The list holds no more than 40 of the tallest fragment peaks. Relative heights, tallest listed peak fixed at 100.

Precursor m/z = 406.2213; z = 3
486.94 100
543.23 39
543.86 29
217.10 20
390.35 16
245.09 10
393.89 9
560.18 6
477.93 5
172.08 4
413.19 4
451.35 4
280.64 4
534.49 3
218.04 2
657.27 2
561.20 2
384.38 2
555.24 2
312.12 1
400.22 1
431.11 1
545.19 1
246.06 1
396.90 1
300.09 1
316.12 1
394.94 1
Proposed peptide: MLADLLFTHR, confident
PTMs: none; Molecular formula: C55H89N15O14S; Theoretical neutral mass: 1215.6434 Da; Error: -1.1 ppm; Explained intensity: 75%; Cleavages seen: 5 of 9; Neutral mass: 1215.642 Da; Order taken from the database: D4-L6, T8-R10
What each peak is: 217.10 a2, 245.09 b2, 280.64 y4^2, 393.89 y6^2 or b7-H2O^2, 413.19 y3, 451.35 y7^2, 477.93 y8-H2O^2, 486.94 y8^2, 543.23 y9^2, 560.18 y4, 561.20 y4 13C, 657.27 b6

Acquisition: Conditions of this sample: run type: standard; material: synthetic tryptic peptide pool. Acquisition details: instrument Orbitrap Fusion ETD, fragmentation CID. Low-resolution MS/MS; allow 0.5 m/z on fragment masses. Material: synthetic peptides.